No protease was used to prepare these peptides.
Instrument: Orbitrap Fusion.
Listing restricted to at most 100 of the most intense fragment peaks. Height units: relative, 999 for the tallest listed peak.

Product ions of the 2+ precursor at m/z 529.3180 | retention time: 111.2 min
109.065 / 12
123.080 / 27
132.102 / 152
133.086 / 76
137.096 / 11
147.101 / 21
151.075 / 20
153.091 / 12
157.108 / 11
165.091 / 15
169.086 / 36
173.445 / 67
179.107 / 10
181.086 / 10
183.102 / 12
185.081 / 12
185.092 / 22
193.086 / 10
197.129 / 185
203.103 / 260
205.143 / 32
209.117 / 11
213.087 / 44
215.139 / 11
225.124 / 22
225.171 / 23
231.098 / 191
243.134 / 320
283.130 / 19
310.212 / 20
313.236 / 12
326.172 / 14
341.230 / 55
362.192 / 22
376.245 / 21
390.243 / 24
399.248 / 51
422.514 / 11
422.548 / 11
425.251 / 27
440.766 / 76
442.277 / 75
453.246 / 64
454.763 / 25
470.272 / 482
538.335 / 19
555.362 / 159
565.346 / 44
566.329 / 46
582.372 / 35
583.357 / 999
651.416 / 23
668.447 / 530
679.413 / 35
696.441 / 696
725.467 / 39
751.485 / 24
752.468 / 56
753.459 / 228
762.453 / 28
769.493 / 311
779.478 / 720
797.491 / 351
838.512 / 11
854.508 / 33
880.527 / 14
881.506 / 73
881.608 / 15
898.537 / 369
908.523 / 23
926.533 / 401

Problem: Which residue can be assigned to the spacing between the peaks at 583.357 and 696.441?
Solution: Delta = 113.084; match: leucine or isoleucine (L/I) (residue mass 113.084).

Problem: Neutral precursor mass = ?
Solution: Taking the proton mass 1.00728 off the m/z and then multiplying by 2 gives 1056.621 Da.

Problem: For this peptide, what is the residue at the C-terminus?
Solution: Leucine or isoleucine (L/I)

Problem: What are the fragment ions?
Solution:
y1: 132.10
internal LT-18: 197.13
internal TE-28: 203.10
internal TE-18: 213.09
internal LT: 215.14
internal TE: 231.10
y2-18: 243.13
a3: 313.24
b3: 341.23
y3: 362.19
b7-18^2: 390.24
b7^2: 399.25
a4: 442.28
b4-17: 453.25
b8-18^2: 454.76
b4: 470.27
a5: 555.36
b5-18: 565.35
b5-17: 566.33
b5: 583.36
a6: 668.45
b6-17: 679.41
b6: 696.44
a7: 769.49
b7-18: 779.48
b7: 797.49
a8: 898.54
b8-18: 908.52
b8: 926.53

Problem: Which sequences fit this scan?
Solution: RIAELLTEL, 99%

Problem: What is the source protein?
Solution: SAGA-associated factor 29 (SGF29, Q96ES7), residues 9 to 17.